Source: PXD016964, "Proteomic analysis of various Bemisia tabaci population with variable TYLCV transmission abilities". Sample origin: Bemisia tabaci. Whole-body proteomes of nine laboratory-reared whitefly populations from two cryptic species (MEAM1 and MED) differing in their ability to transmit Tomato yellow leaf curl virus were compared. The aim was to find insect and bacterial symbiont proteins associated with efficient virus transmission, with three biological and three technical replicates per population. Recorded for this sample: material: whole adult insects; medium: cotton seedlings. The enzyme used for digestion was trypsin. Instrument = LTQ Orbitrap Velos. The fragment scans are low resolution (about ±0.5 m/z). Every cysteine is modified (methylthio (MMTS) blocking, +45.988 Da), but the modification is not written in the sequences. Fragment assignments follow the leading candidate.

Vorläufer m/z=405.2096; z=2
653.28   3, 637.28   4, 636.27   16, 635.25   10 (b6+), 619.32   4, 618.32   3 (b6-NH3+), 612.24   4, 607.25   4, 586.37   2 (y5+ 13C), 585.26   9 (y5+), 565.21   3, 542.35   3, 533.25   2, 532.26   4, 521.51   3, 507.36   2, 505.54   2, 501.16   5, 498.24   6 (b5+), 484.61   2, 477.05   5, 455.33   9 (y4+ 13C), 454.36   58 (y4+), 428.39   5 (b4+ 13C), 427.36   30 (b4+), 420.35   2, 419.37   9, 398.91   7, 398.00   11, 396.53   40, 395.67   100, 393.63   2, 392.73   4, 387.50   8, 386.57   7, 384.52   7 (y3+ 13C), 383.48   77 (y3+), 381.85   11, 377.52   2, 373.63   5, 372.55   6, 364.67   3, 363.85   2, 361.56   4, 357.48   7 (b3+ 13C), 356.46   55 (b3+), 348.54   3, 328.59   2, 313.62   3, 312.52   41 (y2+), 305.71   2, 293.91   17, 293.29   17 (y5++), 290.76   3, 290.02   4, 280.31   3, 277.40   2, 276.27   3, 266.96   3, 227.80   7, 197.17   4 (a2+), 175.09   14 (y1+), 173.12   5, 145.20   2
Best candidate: [Gln->pyro-Glu]-QIMAAHR
Estimated probability: 95%
Mods: cyclisation to pyroglutamate on the N-terminus
Precursor mass error: +4.0 ppm
Explained intensity: 50%
Cleavages seen: 5 of 6
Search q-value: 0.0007
Protein: Oligomycin sensitivity conferral protein (BEMITA_LOCUS4477, A0A9P0A8A5)
Protein positions: 126-132
Taxon: Bemisia tabaci
Measured neutral mass: 808.405 Da
Residues whose order the peaks leave open: Q1-I2